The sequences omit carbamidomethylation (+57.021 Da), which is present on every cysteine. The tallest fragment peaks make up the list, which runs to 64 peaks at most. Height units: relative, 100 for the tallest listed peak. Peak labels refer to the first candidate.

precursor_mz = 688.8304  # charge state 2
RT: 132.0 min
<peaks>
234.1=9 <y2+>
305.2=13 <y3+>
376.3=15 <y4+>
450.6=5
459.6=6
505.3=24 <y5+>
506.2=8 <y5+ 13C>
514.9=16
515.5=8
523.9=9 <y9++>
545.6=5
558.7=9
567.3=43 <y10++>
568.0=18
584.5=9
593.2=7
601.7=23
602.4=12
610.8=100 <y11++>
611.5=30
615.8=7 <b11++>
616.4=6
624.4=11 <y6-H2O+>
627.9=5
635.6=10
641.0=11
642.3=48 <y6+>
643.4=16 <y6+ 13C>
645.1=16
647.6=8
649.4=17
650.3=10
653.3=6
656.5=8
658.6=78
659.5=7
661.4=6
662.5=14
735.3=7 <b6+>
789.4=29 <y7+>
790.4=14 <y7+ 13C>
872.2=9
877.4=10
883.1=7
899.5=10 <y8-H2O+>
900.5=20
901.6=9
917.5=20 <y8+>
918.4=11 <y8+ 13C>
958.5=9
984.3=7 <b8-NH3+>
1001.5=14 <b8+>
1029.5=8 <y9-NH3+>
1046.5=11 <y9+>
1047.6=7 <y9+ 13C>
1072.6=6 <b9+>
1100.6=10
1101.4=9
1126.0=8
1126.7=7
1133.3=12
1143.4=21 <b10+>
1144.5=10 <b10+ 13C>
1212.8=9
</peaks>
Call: [Carbamyl]-LSSEQFHEAASK (fairly confident, 90%)
PTMs: carbamylation on the N-terminus | Calculated mass: 1375.6368 Da | Cleavages seen: 11 of 11 | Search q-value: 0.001 | Protein: MICOS complex subunit MIC25 (CHCHD6, Q9BRQ6) | Location: 172-183 | Taxon: Homo sapiens | Residues whose order the peaks leave open: none

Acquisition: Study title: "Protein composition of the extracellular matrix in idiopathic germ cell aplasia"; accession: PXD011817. Origin (species): Homo sapiens. Experimental condition: material: testis decellularized extracellular matrix; clinical group: idiopathic non-obstructive azoospermia; extract: urea/thiourea/CHAPS/Zwittergent solubilized ECM proteins, tryptic FASP digest. Proteins were digested with trypsin. The data come from LTQ Orbitrap. Fragment tolerance: 0.5 m/z.